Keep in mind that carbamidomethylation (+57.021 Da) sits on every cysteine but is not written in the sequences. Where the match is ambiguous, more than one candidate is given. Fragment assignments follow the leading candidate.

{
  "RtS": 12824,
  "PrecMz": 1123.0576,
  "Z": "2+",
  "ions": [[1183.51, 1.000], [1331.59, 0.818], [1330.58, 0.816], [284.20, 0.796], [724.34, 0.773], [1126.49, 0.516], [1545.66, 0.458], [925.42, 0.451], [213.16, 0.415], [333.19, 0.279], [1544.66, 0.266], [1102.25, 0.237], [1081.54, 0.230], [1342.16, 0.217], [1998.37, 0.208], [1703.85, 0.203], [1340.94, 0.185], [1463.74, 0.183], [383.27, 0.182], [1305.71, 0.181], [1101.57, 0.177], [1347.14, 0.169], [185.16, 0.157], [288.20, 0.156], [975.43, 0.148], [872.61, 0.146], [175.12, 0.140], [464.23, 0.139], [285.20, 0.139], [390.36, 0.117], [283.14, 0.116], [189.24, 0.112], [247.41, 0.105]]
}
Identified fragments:
- 175.12: y1
- 185.16: a2
- 213.16: b2
- 284.20: b3
- 333.19: y3
- 383.27: b4
- 464.23: y4
- 724.34: y6
- 925.42: y8
- 1126.49: y10
- 1183.51: y11
- 1330.58: y12
- 1331.59: y12 isotope
Assignment: VIAVFK[Carbamyl]DVFGSNSNPYMGTR, secure, 99%
Elemental formula: C100H153N27O30S
Calculated monoisotopic mass: 2244.0997 Da
Species: Homo sapiens
Measured neutral mass: 2244.101 Da
Order taken from the database: V1-I2, F5-V8, S11-N12, S13-N14, P15-Y16, G18-T19

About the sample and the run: Taxonomy: Homo sapiens. Recorded for this sample: strain: LoVo. The proteins were cleaved with trypsin. Fragmentation method: HCD.